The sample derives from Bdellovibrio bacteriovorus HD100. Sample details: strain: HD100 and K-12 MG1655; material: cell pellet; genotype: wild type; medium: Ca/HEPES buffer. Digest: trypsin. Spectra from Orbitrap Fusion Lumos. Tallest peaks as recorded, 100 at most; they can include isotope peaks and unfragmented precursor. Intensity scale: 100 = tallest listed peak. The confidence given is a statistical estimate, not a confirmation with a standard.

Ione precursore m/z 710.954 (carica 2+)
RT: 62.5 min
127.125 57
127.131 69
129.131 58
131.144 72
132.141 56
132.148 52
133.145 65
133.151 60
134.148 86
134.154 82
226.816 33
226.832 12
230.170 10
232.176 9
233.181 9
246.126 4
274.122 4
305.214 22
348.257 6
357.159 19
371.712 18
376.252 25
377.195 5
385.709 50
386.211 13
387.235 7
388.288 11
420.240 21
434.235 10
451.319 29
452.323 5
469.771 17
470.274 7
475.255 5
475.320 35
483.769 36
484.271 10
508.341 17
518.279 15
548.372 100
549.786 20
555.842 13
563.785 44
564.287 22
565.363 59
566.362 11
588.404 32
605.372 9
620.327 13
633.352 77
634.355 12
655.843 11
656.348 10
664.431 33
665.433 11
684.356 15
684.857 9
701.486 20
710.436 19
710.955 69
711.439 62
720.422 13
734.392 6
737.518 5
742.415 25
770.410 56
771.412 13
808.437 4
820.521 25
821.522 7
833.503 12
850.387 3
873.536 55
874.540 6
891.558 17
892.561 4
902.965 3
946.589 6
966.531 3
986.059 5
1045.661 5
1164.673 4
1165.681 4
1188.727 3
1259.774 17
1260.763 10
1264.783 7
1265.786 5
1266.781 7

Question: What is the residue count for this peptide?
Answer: A total of 8 residues.

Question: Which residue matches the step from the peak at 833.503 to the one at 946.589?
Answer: The gap equals 113.086 and corresponds to leucine or isoleucine (L/I), which has a residue mass of 113.084.

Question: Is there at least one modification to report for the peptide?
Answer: Modified: yes (a TMTpro tag on the N-terminus and a TMTpro tag on K8).

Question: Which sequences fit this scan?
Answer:
1) [+304.2071]-AVIIGDPK[+304.2071]: confident, 99%

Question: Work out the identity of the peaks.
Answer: 127.125 [reporter]; 127.131 [reporter]; 129.131 [reporter]; 131.144 [reporter]; 132.141 [reporter]; 132.148 [reporter]; 133.145 [reporter]; 133.151 [reporter]; 134.148 [reporter]; 134.154 [reporter]; 305.214 [intact tag]; 348.257 [a(1)]; 376.252 [b(1)]; 451.319 [y(1)]; 452.323 [y(1) M+1]; 475.320 [b(2)]; 548.372 [y(2)]; 588.404 [b(3)]; 701.486 [b(4)]; 710.955 [precursor(2+)]; 720.422 [y(4)]; 833.503 [y(5)]; 873.536 [b(6)]; 874.540 [b(6) M+1]; 946.589 [y(6)]; 1045.661 [y(7)]